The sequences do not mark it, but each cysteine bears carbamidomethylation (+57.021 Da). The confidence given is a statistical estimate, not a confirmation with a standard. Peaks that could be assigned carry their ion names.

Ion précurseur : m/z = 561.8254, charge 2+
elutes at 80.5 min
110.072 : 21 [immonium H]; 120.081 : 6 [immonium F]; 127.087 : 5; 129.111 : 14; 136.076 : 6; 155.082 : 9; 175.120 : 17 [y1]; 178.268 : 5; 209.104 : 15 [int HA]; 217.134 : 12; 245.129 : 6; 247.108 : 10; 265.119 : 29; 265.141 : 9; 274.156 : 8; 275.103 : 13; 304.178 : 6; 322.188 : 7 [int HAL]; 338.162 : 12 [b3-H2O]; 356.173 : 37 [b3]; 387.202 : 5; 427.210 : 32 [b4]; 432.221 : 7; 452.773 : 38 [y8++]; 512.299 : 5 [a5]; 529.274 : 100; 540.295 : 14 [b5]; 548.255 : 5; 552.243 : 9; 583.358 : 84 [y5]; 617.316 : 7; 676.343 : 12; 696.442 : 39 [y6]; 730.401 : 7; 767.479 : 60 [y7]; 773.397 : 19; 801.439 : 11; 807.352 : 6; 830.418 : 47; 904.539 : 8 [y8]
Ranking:
  AFHALPPLTR, 99%
Precursor error: +1.5 ppm
Explained intensity: 52%
Bonds covered: 5 of 9
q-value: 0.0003
Source protein: DNA polymerase I (polA, Q2KDW0)
Protein positions: 19-28
Species: Rhizobium etli
Observed mass: 1121.636 Da
Order taken from the database: A1-F2, P6-T9

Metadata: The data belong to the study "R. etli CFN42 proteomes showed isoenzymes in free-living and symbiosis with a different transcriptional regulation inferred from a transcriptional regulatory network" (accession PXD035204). Derived from Rhizobium etli CFN 42. Peptides were generated by digestion with trypsin. Instrument used: LTQ. Fragmentation used: HCD.